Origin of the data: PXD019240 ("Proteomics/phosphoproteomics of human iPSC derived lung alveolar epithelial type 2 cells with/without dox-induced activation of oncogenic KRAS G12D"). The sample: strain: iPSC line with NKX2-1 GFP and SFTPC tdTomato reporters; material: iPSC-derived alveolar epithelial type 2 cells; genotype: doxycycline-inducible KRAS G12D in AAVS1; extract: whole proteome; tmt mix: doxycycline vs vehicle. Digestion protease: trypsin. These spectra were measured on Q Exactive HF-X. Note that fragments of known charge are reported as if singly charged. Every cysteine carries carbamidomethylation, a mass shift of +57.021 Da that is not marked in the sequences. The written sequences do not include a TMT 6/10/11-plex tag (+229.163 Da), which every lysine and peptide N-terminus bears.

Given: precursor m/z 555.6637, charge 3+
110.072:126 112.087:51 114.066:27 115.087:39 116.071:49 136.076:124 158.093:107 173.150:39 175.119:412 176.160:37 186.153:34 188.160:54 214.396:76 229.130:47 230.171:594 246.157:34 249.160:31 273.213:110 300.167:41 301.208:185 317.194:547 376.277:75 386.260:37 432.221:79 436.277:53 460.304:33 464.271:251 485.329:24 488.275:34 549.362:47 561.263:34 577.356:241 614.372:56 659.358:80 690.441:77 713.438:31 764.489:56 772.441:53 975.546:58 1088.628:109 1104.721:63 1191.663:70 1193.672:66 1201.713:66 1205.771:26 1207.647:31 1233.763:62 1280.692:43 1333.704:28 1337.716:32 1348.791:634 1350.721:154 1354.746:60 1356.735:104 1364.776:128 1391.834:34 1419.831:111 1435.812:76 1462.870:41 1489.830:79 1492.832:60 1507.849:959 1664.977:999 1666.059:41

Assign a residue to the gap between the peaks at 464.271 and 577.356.
That is a gap of 113.085, so it matches leucine or isoleucine (L/I) (residue mass 113.084).

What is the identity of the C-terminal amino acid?
It is arginine (R).

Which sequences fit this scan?
AYLLGKEDAAR [99%]

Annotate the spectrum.
112.09 = Imm-R-NH3, 136.08 = Imm-Y, 158.09 = y1-NH3+, 175.12 = y1+, 229.13 = y2-NH3+, 230.17 = whole tag, 246.16 = y2+, 273.21 = a1+, 300.17 = y3-NH3+, 301.21 = b1+, 317.19 = y3+, 432.22 = y4+, 436.28 = a2+, 464.27 = b2+, 488.28 = y7++, 549.36 = a3+, 561.26 = y5+, 577.36 = b3+, 659.36 = int(GKED), 690.44 = b4+, 975.55 = y7+, 1088.63 = y8+, 1104.72 = b6+, 1201.71 = y9+, 1205.77 = a7+, 1233.76 = b7+, 1348.79 = b8+, 1364.78 = y10+, 1391.83 = a9+, 1419.83 = b9+, 1664.98 = p+

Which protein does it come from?
Sequestosome-1 (SQSTM1, Q13501), residues 8 to 18.